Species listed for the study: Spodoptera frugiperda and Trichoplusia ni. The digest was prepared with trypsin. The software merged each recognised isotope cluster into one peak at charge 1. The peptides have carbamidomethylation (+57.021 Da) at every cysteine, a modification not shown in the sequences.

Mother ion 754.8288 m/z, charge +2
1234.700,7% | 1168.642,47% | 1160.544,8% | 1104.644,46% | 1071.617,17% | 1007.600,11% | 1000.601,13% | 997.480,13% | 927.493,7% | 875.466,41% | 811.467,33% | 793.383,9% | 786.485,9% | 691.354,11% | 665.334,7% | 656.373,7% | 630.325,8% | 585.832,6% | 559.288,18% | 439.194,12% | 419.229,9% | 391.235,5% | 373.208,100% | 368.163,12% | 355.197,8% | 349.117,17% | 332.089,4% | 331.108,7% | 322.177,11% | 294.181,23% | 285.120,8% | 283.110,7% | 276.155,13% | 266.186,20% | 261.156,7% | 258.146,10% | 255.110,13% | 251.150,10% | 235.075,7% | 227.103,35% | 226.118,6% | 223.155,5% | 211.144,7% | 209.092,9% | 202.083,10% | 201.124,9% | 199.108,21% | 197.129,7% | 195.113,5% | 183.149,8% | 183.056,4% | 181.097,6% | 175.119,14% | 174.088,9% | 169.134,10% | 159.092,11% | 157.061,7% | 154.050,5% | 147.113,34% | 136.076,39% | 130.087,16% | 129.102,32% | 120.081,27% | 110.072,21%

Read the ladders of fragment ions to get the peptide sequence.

Precursor neutral mass is 1507.643 Da (m/z 754.8288, charge state 2+).

y ladder as read from the C-terminus, with water plus a proton (19.018) as the base:
y1 147.113: +128.095 = K
y2 276.155: +129.042 = E
y3 373.208: +97.053 = P
y4 559.288: +186.080 = W
y5 630.325: +71.037 = A
y6 793.383: +163.058 = Y
y8 997.480: +204.097 = a mass that would fit F + G
y9 1160.544: +163.064 = Y
How far from the last y ion to MH+? 348.11 = a stretch of undetermined residues

b series, N-terminal residue first, counted from a proton (1.007):
b2 202.083: +201.076 = a mass that would fit N + S
b3 349.117: +147.034 = M(+15.99)

Putting the steps together: [gap 201.076]M(ox)Y[gap 204.097]YAWPEK. This is not a full sequence.

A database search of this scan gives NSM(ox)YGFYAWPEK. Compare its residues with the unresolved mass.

The gap of 201.076 is NS, calculated 201.075.
The gap of 204.097 is GF, calculated 204.090.
The peptide's calculated mass is 1507.644 Da.

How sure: 99%
Fragment ions:
ion	m/z
y3	373.208
immonium Y	136.076
y1	147.113
y1-H2O	129.102
immonium F	120.081
y4	559.288
b3	349.117
y1-NH3	130.087
y8	997.480
y2	276.155
int. YGF	368.163
int. GFYA	439.194
immonium W	159.092
y2-H2O	258.146
b2	202.083
a2	174.088
y6	793.383
y9	1160.544
b3-CH4SO	285.120
y3-H2O	355.197
y5	630.325
b3-H2O	331.108
b3-NH3	332.089